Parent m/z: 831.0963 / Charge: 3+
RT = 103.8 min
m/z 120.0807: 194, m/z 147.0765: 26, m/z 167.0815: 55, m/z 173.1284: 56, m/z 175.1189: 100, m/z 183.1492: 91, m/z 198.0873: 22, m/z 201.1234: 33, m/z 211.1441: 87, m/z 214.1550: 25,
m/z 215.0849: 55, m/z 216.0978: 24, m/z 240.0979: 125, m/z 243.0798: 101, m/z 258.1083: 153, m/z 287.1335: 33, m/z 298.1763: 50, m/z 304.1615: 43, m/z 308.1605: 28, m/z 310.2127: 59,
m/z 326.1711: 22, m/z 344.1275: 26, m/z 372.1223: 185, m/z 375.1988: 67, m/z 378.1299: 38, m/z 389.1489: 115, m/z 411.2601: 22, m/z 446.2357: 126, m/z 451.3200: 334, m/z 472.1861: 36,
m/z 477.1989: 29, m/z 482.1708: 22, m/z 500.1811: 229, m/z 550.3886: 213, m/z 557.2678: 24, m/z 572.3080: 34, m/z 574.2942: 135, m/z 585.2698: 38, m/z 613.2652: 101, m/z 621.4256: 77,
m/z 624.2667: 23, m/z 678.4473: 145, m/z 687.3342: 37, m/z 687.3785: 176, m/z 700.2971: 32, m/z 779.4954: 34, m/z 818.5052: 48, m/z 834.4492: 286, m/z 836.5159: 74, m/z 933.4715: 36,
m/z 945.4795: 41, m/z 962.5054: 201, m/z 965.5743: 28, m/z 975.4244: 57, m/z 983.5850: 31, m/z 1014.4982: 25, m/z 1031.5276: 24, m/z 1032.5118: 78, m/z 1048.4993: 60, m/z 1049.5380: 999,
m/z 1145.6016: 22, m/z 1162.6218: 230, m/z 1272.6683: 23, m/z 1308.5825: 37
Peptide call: SLPIVFDDFVDMEFGTGAVK[TMTpro]
Confidence: 0.99
Chemical formula: C109[13C]7H176N22[15N]2O34S | Precursor error: -0.3 ppm | Explained intensity: 27% | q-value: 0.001 | Order not fixed by the main ion series: S1-L2, V5-E13
Peaks accounted for: 120.08: Imm-F, 173.13: a2, 198.09: internal GTG-H2O, 201.12: b2, 216.10: internal GTG, 287.13: internal GTGA, 298.18: b3, 310.21: internal PIV, 378.13: internal FDD, 411.26: b4, 451.32: y1, 477.20: internal VFDD, 550.39: y2, 572.31: internal PIVFD, 621.43: y3, 678.45: y4, 687.33: internal PIVFDD, 779.50: y5, 818.51: y6-H2O, 836.52: y6, 965.57: y7-H2O, 983.59: y7

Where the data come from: The sample was obtained from Rattus norvegicus. The sample: material: hippocampus; time: young adult (8 weeks old at start); tmt mix: ethanol gavage and water gavage rats; fraction: 22. Digested with trypsin. The mass spectrometer used for acquisition was Q Exactive HF.